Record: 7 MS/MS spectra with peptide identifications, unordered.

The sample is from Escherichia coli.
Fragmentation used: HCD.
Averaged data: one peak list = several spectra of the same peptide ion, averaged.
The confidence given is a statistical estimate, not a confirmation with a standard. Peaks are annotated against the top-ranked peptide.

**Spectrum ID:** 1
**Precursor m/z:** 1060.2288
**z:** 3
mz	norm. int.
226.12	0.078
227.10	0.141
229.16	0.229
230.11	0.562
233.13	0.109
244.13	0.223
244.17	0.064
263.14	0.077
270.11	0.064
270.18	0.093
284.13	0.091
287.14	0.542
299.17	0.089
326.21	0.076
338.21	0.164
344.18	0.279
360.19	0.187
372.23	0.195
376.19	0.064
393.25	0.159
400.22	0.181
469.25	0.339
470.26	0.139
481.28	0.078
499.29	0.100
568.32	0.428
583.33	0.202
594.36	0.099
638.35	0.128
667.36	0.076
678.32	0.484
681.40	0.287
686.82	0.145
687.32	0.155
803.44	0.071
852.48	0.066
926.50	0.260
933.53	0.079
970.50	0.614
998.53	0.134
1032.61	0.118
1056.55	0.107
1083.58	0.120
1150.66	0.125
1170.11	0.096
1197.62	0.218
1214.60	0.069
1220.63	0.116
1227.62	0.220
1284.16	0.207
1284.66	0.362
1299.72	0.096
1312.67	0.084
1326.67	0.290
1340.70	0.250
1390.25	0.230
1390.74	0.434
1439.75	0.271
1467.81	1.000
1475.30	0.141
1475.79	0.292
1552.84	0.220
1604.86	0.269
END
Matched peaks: b2 (230.11), b3-NH3 (270.11), internal GIV (270.18), b3 (287.14), internal QGI (299.17), a4 (372.23), b4 (400.22), b5-H2O (481.28), b5 (499.29), b6-H2O (594.36), y16++ (998.53), y19++ (1170.11), y20++ (1227.62), y21++ (1284.16), y21++ isotope (1284.66), y10 (1299.72), y22++ (1340.70), y23++ (1390.25), y23++ isotope (1390.74), y12 (1467.81), y25++ (1475.30), y25++ isotope (1475.79), y13 (1604.86)
Rank 1: TQGIVLIDEVDMFLHPAWQQQIIQSLR
Match confidence: 90%
Mods: none
Calculated monoisotopic mass: 3177.6645 Da
Stretches of unproven order: T1-Q2, E9-D11, M12-L14, P16-A17, W18-R27

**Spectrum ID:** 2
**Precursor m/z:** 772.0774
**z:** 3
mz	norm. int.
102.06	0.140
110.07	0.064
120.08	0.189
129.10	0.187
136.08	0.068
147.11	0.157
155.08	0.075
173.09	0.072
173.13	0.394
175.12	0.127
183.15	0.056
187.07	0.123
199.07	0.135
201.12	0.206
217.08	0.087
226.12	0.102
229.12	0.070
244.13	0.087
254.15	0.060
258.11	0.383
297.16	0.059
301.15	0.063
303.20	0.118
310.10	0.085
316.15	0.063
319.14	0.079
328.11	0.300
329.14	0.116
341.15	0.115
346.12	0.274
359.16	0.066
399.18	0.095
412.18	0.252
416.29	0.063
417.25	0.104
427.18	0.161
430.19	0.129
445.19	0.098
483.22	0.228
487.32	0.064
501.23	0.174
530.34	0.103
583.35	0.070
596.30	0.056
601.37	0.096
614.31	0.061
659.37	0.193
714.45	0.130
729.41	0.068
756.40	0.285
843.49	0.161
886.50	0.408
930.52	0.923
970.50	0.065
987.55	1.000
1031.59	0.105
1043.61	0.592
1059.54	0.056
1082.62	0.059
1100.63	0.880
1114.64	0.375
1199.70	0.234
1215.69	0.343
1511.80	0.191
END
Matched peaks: imm E (102.06), imm F (120.08), y1-H2O (129.10), y1 (147.11), a2 (173.13), b2 (201.12), y6 (729.41), y13++ (756.40), y9 (1059.54), y13 (1511.80)
Rank 1: TVFGN(deam)VALPLELDNTPKDEIK
Match confidence: 90%
Mods: deamidation on N5
Calculated monoisotopic mass: 2313.2104 Da
Stretches of unproven order: T1-V2, F3-L8, P9-L12, D13-T15, P16-I20

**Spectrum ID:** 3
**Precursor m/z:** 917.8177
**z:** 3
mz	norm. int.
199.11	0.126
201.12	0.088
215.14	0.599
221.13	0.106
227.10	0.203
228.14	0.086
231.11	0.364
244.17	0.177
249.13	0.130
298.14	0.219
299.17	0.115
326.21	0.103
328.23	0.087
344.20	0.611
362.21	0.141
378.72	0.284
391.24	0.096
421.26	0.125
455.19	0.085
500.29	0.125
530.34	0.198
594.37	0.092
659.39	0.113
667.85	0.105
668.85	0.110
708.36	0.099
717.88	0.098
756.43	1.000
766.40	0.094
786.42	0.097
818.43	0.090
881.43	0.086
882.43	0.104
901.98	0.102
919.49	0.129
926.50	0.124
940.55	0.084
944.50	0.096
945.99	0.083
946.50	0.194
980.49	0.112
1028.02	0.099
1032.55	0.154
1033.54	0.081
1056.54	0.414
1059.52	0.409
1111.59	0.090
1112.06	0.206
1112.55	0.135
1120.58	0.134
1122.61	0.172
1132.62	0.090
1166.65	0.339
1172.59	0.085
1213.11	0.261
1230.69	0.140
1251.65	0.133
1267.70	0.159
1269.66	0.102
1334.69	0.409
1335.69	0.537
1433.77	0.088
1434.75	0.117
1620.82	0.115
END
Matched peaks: b2 (215.14), b3 (328.23), y3 (421.26), y11++ (667.85), y6 (766.40), y7 (881.43), y17++ (945.99), y8 (980.49), y11 (1334.69), y11 isotope (1335.69), y12 (1433.77)
Rank 1: TLLGQKGYGTLADVPEKVDMVDVFR
Match confidence: 90%
Mods: none
Calculated monoisotopic mass: 2750.4313 Da
Protein: Uncharacterized protein YccU (yccU, P75874)
Stretches of unproven order: T1-L2, G4-Y8, G9-D13, P15-K17, M20-D22, V23-R25

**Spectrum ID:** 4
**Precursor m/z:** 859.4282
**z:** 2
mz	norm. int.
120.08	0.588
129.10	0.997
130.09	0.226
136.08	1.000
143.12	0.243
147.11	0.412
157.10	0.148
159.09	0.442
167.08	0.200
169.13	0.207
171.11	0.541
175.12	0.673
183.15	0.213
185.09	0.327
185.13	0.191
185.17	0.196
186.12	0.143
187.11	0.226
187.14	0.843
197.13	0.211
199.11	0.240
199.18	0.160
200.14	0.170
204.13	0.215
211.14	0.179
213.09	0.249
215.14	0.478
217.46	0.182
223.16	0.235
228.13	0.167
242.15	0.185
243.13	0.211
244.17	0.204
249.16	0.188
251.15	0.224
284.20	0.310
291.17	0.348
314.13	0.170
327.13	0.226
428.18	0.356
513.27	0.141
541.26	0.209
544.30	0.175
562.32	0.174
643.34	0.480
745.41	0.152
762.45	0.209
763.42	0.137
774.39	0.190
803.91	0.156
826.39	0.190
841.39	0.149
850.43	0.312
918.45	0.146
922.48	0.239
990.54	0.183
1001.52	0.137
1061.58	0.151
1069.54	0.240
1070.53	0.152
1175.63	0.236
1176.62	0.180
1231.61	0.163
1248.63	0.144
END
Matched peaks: y1-H2O (129.10), y1-NH3 (130.09), y1 (147.11), a2 (171.11), y2-H2O (186.12), y2-NH3 (187.11), b2 (199.11), y2 (204.13), y3 (291.17), b3 (314.13), y6-H2O (544.30), y6 (562.32), y8-NH3 (745.41), y8 (762.45), prec-H2O++ (850.43), y10 (990.54), y11 (1061.58), y12 (1176.62)
Rank 1: TPDN(deam)IN(deam)ADISLGTLSGK
Match confidence: 99%
Mods: deamidation on N4 and deamidation on N6
Calculated monoisotopic mass: 1716.8418 Da
Protein: Protease 7 (ompT, P09169)
Stretches of unproven order: T1-P2, N4-I5, D8-I9, S10-L11, G12-L14

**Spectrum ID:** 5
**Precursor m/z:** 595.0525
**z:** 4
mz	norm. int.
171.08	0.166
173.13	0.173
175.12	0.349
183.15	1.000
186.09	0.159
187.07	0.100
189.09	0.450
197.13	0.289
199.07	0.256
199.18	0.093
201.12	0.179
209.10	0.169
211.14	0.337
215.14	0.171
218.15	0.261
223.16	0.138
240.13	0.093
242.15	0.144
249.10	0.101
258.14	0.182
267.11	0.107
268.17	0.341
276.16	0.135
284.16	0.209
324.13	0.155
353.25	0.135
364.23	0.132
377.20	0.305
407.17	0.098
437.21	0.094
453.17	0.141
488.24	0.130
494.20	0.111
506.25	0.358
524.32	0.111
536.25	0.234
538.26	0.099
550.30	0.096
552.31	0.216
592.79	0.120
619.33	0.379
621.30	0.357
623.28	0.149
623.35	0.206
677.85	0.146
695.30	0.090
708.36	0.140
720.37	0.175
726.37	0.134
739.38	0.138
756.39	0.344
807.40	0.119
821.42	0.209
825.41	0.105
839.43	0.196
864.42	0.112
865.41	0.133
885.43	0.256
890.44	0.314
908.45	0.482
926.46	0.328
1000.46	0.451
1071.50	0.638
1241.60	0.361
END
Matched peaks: b2-H2O (171.08), internal SL-CO (173.13), internal PL-CO (183.15), internal AD (187.07), b2 (189.09), internal SL (201.12), internal HA (209.10), internal PL (211.14), internal GLA (242.15), internal EH-H2O (249.10), y2-H2O (258.14), internal EH (267.11), internal PLG (268.17), y2 (276.16), b3-H2O (284.16), internal HAD (324.13), internal LLH (364.23), y3 (377.20), internal LHAD (437.21), internal ADEH (453.17), y4-H2O (488.24), y4 (506.25), a5 (524.32), y9++ (536.25), b5 (552.31), y10++ (592.79), y5 (619.33), y11++ (621.30), b6 (623.35), y12++ (677.85), b7-H2O (720.37), y13++ (726.37), y6 (756.39), b8-H2O (821.42), b8 (839.43), y7 (885.43), b9-H2O (908.45), b9 (926.46), y8 (1000.46), y9 (1071.50), y11 (1241.60)
Rank 1: TSLLHADTSPLGLADEHIETEK
Match confidence: 99%
Mods: none
Calculated monoisotopic mass: 2376.1809 Da
Protein: Quinone oxidoreductase 2 (qorB, P39315)
Stretches of unproven order: T1-S2, L3-H5, D7-T8, E21-K22

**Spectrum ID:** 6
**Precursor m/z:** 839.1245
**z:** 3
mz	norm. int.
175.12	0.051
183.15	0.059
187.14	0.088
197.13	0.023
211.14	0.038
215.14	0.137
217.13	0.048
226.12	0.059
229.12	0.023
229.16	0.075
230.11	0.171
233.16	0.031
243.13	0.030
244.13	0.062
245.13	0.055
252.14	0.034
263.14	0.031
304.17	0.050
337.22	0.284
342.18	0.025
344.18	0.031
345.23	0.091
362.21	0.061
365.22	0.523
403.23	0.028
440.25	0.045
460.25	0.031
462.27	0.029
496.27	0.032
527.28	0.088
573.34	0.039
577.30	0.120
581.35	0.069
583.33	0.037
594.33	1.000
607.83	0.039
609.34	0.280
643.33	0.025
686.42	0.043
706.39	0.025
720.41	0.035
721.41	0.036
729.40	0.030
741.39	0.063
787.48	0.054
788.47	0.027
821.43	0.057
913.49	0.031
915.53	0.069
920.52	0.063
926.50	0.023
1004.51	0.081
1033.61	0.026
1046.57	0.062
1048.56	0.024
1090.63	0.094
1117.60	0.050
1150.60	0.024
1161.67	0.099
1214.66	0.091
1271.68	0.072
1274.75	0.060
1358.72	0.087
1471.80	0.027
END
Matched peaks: y1 (175.12), a2 (187.14), b2-H2O (197.13), b2 (215.14), internal GPA (226.12), y3 (345.23), b3 (362.21), y4 (460.25), y5 (573.34), y11++ (607.83), y6 (686.42), b8-H2O (729.40), y7 (787.48), y7 isotope (788.47), b10-H2O (913.49), y8 (915.53), y9 (1046.57), y10 (1117.60), y11 (1214.66), y12 (1271.68), y13 (1358.72), y14 (1471.80)
Rank 1: TIFIGGGTPSLLSGPAMQTLLDGIR
Match confidence: 99%
Mods: none
Calculated monoisotopic mass: 2514.3516 Da
Stretches of unproven order: T1-I2, I4-L11, G23-I24

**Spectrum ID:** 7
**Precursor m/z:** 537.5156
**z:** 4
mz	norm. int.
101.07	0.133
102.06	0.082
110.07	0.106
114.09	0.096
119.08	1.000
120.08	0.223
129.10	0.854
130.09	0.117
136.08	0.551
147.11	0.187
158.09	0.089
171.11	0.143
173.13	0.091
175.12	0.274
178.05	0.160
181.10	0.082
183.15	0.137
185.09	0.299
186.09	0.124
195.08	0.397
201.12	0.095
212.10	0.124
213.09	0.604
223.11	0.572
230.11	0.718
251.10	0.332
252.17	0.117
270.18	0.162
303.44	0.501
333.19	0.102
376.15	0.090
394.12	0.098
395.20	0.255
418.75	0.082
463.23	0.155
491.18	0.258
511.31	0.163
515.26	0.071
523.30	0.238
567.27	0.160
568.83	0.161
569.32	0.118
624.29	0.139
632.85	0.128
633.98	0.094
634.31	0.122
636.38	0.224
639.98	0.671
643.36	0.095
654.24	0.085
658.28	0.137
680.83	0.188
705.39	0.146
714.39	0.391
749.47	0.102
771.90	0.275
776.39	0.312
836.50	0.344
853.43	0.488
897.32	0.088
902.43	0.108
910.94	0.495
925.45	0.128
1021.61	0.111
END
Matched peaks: imm Q (101.07), imm Y (136.08), y1-NH3 (158.09), internal SI-CO (173.13), y1 (175.12), internal SI (201.12), b2-H2O (212.10), b2-NH3 (213.09), b2 (230.11), internal PDY (376.15), internal DYD (394.12), y3 (395.20), y7++ (418.75), internal PDYD (491.18), y9++ (511.31), y4 (523.30), y10++ (568.83), y10++ isotope (569.32), y11++ (632.85), y5 (636.38), y16+++ (639.98), internal PDYDY (654.24), y12++ (714.39), y6 (749.47), y13++ (771.90), y7 (836.50), y14++ (853.43), y15-NH3++ (902.43), y15++ (910.94), y9 (1021.61)
Rank 1: TQPDYDYQDGKSILKGYR
Match confidence: 99%
Mods: none
Calculated monoisotopic mass: 2146.0331 Da
Protein: Uncharacterized protein YggE (yggE, P0ADS6)
Stretches of unproven order: T1-Q2, G10-K11, G16-Y17